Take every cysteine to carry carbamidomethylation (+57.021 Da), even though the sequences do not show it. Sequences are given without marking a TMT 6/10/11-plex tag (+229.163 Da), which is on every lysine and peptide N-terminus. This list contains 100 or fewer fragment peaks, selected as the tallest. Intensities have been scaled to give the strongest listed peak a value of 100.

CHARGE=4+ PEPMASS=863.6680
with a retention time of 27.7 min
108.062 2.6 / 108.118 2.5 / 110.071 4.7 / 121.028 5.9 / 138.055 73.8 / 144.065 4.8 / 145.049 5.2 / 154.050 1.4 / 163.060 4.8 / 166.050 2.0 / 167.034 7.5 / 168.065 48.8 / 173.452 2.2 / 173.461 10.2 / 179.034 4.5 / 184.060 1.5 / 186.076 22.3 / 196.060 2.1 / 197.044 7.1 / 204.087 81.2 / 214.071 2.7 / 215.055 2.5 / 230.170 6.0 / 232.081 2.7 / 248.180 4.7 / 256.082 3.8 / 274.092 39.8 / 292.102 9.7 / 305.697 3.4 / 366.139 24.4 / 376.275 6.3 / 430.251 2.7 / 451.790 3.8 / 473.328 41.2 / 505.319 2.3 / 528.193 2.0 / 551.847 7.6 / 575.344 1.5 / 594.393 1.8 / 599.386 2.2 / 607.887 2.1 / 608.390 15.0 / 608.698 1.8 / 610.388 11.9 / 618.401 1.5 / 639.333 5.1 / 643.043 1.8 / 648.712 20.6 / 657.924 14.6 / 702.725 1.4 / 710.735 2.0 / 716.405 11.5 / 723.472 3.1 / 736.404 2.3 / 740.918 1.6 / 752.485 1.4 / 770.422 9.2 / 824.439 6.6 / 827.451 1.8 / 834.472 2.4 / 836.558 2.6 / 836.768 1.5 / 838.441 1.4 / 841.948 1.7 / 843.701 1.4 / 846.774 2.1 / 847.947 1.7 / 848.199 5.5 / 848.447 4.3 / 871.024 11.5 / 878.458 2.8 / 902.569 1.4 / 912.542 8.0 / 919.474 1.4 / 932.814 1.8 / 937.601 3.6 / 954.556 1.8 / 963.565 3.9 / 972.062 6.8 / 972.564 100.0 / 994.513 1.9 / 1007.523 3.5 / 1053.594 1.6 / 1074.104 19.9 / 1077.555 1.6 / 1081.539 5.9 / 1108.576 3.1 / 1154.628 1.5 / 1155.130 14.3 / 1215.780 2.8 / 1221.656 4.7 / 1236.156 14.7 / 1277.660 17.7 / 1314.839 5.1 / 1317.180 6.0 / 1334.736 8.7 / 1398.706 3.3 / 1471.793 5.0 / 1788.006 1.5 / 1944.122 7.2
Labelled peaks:
Y1++ 972.564
HexNAc 204.087
HexNAc fragment 138.055
HexNAc-2H2O 168.065
y2 473.328
NeuAc-H2O 274.092
HexHexNAc 366.139
HexNAc-H2O 186.076
Y1+++ 648.712
Y2++ 1074.104
Y4++ 1236.156
Y3++ 1155.130
y3 610.388
Y2+++ 716.405
Y0++ 871.024
NeuAc 292.102
Y3+++ 770.422
Y1 1944.122
Y4+++ 824.439
y1 376.275
tag ion 230.170
Y5++ 1317.180
HexNAc fragment 144.065
imm(H) 110.071
y6 937.601
y3++ 305.697
y4 723.472
Y5+++ 878.458
b2 430.251
y5 836.558
Hex2HexNAc 528.193
Suggested sequence: AEFN(+1710.60)ITLIHPK (good)
Molecular formula: C141[13C]8H241N21[15N]2O68
Calculated monoisotopic mass: 3450.6316 Da
Precursor mass error: +3.3 ppm
Explained intensity: 70%
Cleavages seen: 7 of 10
Protein's organism: Homo sapiens
Measured neutral mass: 3450.643 Da
Order taken from the database: A1-E2, F3-I5

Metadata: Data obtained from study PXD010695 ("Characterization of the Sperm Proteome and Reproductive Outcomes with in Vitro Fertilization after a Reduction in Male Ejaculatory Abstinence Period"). The sample derives from Homo sapiens. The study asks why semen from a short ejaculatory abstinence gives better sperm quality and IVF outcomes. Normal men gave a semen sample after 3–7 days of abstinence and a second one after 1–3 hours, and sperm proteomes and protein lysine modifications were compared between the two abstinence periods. Conditions of this sample: material: sperm from semen; clinical group: normal. Proteolysis: trypsin. Mass spectrometer: Orbitrap Fusion. Fragmentation method: HCD.